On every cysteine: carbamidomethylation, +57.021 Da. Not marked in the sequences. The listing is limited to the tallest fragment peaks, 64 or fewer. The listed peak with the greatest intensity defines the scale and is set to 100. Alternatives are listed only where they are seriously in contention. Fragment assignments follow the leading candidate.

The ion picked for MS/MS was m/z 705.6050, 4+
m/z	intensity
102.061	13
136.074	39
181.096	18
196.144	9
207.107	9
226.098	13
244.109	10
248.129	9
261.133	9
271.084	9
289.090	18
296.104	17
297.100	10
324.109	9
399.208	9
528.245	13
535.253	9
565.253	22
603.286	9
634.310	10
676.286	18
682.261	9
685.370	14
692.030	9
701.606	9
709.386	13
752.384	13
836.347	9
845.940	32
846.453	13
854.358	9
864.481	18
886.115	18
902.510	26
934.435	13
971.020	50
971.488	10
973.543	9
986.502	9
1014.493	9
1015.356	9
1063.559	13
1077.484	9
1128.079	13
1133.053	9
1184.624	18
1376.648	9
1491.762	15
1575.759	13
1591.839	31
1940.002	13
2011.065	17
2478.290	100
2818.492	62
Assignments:
| m/z | ion |
|---|---|
| 136.074 | immonium Y |
| 296.104 | a2 |
| 565.253 | b4 |
| 676.286 | b5-H2O |
| 709.386 | y18^3 |
| 752.384 | y19^3 |
| 845.940 | y14^2 |
| 886.115 | y22^3 |
| 971.020 | y16^2 |
| 1063.559 | y18^2 |
| 1128.079 | y19^2 |
| 1184.624 | y20^2 |
| 1376.648 | y11-NH3 |
| 1591.839 | y13 |
| 2478.290 | y21-H2O |
ID: YCQLENAHLVVVTSRDEQNFLQR
Est. probability: 90%
Theoretical neutral mass: 2818.3821 Da; Error: +3.1 ppm; Explained intensity: 45%; Backbone bonds with an ion: 7 of 22; Source protein: Asialoglycoprotein receptor 1 (Asgr1, P34927); Residues: 180-202; Protein's organism: Mus musculus; Measured neutral mass: 2818.391 Da; Residues whose order the peaks leave open: C2-Q3, N6-A7, H8-L9, V11-R23

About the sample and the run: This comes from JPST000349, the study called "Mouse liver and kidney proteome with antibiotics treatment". Taxonomy: Mus musculus. Recorded for this sample: material: liver. Cleavage enzyme: trypsin. The peptides were measured on TripleTOF 5600.